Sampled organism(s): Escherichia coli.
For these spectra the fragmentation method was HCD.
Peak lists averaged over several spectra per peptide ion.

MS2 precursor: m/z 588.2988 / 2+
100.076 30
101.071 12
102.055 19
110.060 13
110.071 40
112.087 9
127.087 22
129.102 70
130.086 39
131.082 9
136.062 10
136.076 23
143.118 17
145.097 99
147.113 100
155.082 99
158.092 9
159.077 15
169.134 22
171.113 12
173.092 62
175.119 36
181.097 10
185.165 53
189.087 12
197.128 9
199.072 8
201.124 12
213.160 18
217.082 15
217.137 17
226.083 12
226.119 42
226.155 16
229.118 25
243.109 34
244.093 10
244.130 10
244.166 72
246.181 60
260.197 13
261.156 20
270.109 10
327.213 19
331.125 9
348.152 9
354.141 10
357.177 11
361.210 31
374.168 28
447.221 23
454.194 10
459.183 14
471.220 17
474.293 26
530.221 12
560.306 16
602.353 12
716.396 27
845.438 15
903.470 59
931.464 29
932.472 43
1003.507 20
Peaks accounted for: 147.113: y1 +K; 246.181: y2 +V; 361.210: y3 +D; 474.293: y4 +L; 602.353: y5 +Q; 716.396: y6 +N; 845.438: y7 +E; 932.472: y8 +S; 1003.507: y9 +A; 173.092: b2 +AT; 244.130: b3 +A; 129.102: y1-H2O; 130.086: y1-NH3; 155.082: b2-H2O; 226.119: b3-H2O; 145.097: a2; 131.082: internal-AS-CO; 159.077: internal-AS; 189.087: internal-SE-CO; 199.072: internal-SE-H2O; 201.124: internal-LD-CO; 217.082: internal-SE; 226.083: internal-EN-H2O; 229.118: internal-LD; 243.109: internal-NQ; 244.093: internal-EN; 331.125: internal-SEN; 357.177: internal-QLD; 459.183: internal-SENQ; 471.220: internal-NQLD; 101.071: immonium Q; 102.055: immonium E
Call: ATASENQLDVK
Confidence in the match: 99%
Other possibilities: none
Monoisotopic mass: 1174.5830 Da
Intensity explained: 59%
Order not shown by the fragments: A1-T2